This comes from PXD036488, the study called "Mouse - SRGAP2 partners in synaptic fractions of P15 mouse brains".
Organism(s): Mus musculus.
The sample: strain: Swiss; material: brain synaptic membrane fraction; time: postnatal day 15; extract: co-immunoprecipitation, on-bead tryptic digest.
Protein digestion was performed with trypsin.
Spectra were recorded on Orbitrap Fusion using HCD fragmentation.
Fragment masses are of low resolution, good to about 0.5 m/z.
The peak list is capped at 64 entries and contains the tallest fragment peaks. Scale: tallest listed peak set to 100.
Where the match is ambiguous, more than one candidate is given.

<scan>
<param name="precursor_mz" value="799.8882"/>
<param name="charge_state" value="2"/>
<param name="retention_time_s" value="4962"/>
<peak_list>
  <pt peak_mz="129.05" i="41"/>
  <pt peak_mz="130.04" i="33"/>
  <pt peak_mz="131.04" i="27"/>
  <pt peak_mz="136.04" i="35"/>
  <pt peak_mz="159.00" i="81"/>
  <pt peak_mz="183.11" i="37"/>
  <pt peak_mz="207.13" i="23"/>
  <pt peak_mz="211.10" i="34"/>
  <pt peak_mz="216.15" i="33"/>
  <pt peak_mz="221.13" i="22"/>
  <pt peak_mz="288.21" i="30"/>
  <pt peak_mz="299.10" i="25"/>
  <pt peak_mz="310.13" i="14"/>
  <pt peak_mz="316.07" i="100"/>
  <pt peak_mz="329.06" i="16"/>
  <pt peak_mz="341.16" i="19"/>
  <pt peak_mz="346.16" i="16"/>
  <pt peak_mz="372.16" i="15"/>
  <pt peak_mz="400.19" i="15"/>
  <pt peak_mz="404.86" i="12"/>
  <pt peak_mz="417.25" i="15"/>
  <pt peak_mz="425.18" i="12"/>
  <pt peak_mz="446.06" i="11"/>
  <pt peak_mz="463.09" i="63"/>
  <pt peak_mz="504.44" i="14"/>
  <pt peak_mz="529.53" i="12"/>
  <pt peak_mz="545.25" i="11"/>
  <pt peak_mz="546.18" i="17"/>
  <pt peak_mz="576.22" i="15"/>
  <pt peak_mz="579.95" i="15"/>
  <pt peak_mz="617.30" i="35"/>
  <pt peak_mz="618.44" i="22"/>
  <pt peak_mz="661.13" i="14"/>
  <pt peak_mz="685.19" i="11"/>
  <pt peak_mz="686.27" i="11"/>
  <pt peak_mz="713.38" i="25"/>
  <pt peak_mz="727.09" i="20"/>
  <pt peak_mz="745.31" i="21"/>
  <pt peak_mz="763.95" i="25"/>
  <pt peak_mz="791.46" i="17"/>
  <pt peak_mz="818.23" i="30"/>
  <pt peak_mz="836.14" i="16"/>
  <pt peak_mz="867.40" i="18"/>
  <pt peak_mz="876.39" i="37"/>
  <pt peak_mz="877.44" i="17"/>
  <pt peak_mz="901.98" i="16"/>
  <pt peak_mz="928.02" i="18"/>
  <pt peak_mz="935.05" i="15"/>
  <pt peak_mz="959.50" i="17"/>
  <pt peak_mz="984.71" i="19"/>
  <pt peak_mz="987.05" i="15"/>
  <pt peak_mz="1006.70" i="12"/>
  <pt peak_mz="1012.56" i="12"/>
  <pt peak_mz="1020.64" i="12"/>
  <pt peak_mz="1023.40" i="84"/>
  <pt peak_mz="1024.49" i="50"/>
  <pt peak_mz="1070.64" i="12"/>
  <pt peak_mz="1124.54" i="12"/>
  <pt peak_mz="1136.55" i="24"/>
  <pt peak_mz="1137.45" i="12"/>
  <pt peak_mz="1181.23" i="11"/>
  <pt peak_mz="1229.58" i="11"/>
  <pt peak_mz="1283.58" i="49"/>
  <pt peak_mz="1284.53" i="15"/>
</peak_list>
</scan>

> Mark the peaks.
y3 346.16
y4 417.25
y5 546.18
y6 617.30
y7 745.31
y8 876.39
y9 1023.40
y10 1136.55
y11 1283.58
b2 316.07
b3 463.09
b4 576.22
y1-H2O 129.05
y4-NH3 400.19
a2 288.21
y8 M+1 877.44
y9 M+1 1024.49
y10 M+1 1137.45
y11 M+1 1284.53

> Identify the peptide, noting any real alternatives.
WEFIFMQAEAQAK, probability 0.99